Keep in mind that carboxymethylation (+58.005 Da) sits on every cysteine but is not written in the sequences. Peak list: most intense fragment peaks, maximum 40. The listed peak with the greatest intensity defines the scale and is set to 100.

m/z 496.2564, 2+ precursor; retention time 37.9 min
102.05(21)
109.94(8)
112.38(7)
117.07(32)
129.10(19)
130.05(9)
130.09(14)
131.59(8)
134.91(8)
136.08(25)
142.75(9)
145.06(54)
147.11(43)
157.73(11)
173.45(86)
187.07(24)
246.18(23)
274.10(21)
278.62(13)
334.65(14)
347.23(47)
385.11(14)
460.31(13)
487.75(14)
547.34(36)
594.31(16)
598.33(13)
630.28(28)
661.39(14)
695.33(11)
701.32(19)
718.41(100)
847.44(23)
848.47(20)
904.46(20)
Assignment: SGEGNSITVK
Confidence: 0.99
Modified residues: none
Calculated monoisotopic mass: 990.4982 Da
Explained intensity: 62%
Protein match: Multidrug resistance-associated protein 1 (Abcc1, O35379)
Observed mass: 990.498 Da
Order not fixed by the main ion series: none
Interpreted peaks:
147.11,y1
246.18,y2
347.23,y3
460.31,y4
547.34,y5
661.39,y6
718.41,y7
847.44,y8
904.46,y9
145.06,b2
274.10,b3
129.10,y1-H2O
130.09,y1-NH3
117.07,a2
487.75,precursor-NH3(2+)
187.07,internal-GE
102.05,imm(E)

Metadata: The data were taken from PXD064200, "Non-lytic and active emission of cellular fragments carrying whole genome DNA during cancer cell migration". organism=Mus musculus. Digestion of the proteins employed trypsin. The experiment used Orbitrap Fusion as its mass spectrometer.